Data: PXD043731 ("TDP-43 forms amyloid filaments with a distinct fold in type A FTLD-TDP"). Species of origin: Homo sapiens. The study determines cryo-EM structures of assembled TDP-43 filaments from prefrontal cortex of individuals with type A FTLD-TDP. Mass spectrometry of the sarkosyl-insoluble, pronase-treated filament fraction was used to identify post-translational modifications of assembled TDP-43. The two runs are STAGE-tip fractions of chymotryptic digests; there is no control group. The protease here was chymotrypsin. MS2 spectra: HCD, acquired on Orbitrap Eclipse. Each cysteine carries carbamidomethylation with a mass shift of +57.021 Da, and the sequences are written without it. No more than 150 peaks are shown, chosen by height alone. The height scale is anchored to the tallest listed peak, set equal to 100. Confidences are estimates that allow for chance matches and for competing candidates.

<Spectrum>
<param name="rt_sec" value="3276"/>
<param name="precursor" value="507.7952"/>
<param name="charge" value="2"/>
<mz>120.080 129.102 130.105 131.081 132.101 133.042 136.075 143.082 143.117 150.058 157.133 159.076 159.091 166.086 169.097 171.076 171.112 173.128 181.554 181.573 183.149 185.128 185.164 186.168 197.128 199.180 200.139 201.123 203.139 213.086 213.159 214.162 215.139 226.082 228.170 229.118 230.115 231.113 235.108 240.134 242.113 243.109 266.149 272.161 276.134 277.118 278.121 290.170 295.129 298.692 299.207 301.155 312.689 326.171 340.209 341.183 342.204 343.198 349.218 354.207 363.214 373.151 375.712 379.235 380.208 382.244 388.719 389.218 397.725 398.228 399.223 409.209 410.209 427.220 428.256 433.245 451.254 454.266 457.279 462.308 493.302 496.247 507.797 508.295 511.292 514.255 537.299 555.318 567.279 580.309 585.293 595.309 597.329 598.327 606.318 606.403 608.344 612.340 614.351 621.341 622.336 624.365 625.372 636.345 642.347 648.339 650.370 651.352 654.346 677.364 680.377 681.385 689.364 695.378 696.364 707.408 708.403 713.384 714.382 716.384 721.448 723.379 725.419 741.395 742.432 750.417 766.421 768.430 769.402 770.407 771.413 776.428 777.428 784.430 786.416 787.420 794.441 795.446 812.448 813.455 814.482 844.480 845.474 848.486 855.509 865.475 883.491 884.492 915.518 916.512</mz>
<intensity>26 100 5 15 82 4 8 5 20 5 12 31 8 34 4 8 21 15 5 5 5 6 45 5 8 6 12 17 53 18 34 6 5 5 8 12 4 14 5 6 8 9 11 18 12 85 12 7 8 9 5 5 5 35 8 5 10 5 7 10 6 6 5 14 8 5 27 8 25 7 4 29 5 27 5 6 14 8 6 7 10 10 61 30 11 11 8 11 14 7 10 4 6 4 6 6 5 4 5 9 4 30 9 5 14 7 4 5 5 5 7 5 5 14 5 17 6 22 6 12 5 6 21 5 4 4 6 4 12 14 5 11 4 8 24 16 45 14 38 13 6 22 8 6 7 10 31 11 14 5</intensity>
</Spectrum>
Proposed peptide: VAKPDLTSAL - high, 99%
Mods: none; Calculated monoisotopic mass: 1013.5757 Da; Precursor mass error: +0.1 ppm; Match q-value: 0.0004; Source protein: Alpha-internexin (INA, Q16352); Residues: 256-265; Precursor neutral mass: 1013.576 Da; Cleavage: one end was not made by the enzyme
Peaks accounted for:
ion	m/z
y1	132.101
a2	143.117
b2	171.112
y2-18	185.128
y2	203.139
y3-18	272.161
y3	290.170
b3	299.207
b6(2+)	312.689
PDL internal	326.171
KPD internal	341.183
b7-18(2+)	354.207
b7(2+)	363.214
b4-17	379.235
b8-18(2+)	397.725
b8-18(2+)+i	398.228
PDLT internal	427.220
b9-18(2+)	433.245
KPDL internal	454.266
precursor(2+)	507.797
precursor(2+)+i	508.295
b5	511.292
b6	624.365
b6+i	625.372
b7-18	707.408
y7	716.384
b7	725.419
b8-18	794.441
b8-18+i	795.446
b8	812.448
b8+i	813.455
y8	844.480
b9-18	865.475
b9	883.491
b9+i	884.492
y9	915.518